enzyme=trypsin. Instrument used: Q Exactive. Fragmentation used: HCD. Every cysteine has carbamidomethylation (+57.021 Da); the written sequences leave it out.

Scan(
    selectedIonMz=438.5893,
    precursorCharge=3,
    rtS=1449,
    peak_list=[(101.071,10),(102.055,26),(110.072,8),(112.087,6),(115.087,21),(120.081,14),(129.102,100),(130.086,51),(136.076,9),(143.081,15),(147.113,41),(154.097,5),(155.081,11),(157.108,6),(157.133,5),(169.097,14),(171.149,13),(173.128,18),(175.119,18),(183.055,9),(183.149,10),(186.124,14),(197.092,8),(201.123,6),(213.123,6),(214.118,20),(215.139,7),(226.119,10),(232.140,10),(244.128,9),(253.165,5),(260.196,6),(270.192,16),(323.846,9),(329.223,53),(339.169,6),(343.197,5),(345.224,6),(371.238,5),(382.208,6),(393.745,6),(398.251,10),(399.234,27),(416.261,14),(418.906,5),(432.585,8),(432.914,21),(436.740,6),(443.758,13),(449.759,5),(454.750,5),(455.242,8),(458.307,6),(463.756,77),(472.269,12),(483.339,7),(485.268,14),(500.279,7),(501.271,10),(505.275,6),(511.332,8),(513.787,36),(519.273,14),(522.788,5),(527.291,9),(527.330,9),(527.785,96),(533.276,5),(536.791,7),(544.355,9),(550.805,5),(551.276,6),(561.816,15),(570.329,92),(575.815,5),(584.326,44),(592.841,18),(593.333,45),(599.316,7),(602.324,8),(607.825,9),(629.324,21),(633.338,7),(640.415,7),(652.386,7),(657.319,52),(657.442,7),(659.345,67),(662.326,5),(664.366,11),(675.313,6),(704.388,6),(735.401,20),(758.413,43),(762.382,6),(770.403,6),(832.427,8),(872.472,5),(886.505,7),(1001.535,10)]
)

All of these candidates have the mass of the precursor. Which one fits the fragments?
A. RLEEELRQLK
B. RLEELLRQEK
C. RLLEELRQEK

Option: A; peptide: RLEEELRQLK. Ion types: b and y; matched: 14 for A, 6 for B and 4 for C.

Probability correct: 0.99
Ions assigned: 101.071 = immonium Q, 102.055 = immonium E, 112.087 = immonium R-NH3, 129.102 = y1-H2O, 130.086 = y1-NH3, 147.113 = y1, 253.165 = b2-NH3, 260.196 = y2, 270.192 = b2, 329.223 = y5++, 371.238 = a3, 382.208 = b3-NH3, 393.745 = y6++, 398.251 = int LRQ, 399.234 = b3, 432.585 = prec-H2O+++, 432.914 = prec-NH3+++, 454.750 = b7-H2O++, 455.242 = b7-NH3++, 463.756 = b7++, 511.332 = int LRQL, 513.787 = y8-H2O++, 519.273 = b8-NH3++, 522.788 = y8++, 527.291 = int ELRQ, 527.330 = y4-NH3, 527.785 = b8++, 544.355 = y4, 570.329 = y9-H2O++, 575.815 = b9-NH3++, 584.326 = b9++, 629.324 = a5, 640.415 = y5-NH3, 657.319 = b5, 657.442 = y5, 770.403 = b6